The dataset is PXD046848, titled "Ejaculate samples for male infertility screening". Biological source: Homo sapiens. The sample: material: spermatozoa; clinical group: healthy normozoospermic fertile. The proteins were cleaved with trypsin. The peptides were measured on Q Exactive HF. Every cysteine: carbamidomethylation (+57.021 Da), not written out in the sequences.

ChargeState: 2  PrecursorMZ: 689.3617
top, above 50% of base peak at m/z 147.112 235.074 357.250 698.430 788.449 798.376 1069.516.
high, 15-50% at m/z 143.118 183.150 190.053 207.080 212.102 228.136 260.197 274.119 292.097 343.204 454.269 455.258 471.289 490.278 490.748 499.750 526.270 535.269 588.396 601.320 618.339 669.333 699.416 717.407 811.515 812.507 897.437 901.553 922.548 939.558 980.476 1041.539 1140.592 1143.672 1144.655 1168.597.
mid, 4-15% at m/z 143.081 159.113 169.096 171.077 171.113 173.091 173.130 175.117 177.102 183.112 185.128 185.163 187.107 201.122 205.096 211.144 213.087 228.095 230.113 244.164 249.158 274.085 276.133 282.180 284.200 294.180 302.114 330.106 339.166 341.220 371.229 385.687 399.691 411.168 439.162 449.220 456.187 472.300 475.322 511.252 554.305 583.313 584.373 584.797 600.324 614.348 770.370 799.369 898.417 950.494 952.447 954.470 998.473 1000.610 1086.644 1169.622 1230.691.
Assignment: M[Oxidation]SGFQINLNPLK [99%]
Modified residues: oxidation on M1 | Calculated monoisotopic mass: 1376.7122 Da | Error: -2.4 ppm | Backbone bonds with an ion: 11 of 11 | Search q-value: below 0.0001 | Source protein: Synaptophysin-like protein 1 (SYPL1, Q16563) | Neutral mass: 1376.709 Da
Interpreted peaks:
| m/z | ion |
|---|---|
| 147.112 | y(1) +K |
| 260.197 | y(2) +L |
| 357.250 | y(3) +P |
| 471.289 | y(4) +N |
| 584.373 | y(5) +L |
| 698.430 | y(6) +N |
| 811.515 | y(7) +I |
| 939.558 | y(8) +Q |
| 1086.644 | y(9) +F |
| 1143.672 | y(10) +G |
| 1230.691 | y(11) +S |
| 235.074 | b(2) +M[Oxidation]S |
| 292.097 | b(3) +G |
| 439.162 | b(4) +F |
| 454.269 | y(4)-NH3 |
| 922.548 | y(8)-NH3 |
| 171.077 | b(2)-CH4SO |
| 274.085 | b(3)-H2O |
| 207.080 | a(2) |
| 411.168 | a(4) |
| 341.220 | internal INL |